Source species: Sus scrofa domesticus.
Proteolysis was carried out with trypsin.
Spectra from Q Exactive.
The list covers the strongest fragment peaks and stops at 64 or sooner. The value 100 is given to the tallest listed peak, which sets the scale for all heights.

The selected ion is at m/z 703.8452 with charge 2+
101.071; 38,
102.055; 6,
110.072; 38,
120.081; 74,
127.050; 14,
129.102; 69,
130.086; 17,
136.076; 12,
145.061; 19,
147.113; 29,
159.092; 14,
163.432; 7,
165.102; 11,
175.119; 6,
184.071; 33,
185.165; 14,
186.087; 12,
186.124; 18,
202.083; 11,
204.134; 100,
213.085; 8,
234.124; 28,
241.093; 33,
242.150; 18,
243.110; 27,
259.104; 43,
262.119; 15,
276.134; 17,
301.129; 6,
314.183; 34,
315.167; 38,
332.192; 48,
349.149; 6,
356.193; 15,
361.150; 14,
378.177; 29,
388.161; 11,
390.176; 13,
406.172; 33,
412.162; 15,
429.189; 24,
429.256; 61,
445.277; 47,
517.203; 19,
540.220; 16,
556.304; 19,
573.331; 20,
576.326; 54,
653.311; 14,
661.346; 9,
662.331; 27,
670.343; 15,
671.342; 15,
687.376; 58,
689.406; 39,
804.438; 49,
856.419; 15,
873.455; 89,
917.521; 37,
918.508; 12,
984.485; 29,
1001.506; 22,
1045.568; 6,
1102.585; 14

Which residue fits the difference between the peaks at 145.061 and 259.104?
Gap of 114.043 observed, consistent with residue mass 114.043 for asparagine (N).

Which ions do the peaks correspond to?
- 147.113: y1 +K
- 204.134: y2 +G
- 332.192: y3 +Q
- 445.277: y4 +L
- 573.331: y5 +Q
- 687.376: y6 +N
- 873.455: y7 +W
- 145.061: b2 +GS
- 259.104: b3 +N
- 406.172: b4 +F
- 129.102: y1-H2O
- 130.086: y1-NH3
- 186.124: y2-H2O
- 314.183: y3-H2O
- 315.167: y3-NH3
- 556.304: y5-NH3
- 984.485: y8-NH3
- 127.050: b2-H2O
- 241.093: b3-H2O
- 388.161: b4-H2O
- 517.203: b5-NH3
- 378.177: a4
- 184.071: internal-SN-H2O
- 186.087: internal-QG
- 202.083: internal-SN
- 234.124: internal-NF-CO
- 242.150: internal-QL
- 243.110: internal-NQ
- 262.119: internal-NF
- 276.134: internal-FQ
- 301.129: internal-WN
- 349.149: internal-SNF
- 356.193: internal-NQL
- 390.176: internal-NFQ
- 429.189: internal-QWN
- 101.071: immonium Q
- 120.081: immonium F
- 159.092: immonium W

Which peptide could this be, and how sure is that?
GSNFQWNQLQGK, very strong

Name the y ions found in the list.
y1, y2, y3, y4, y5, y6 and y7.

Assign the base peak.
m/z 204.134 corresponds to y2, i.e. the last 2 residues (GK), charge 1+.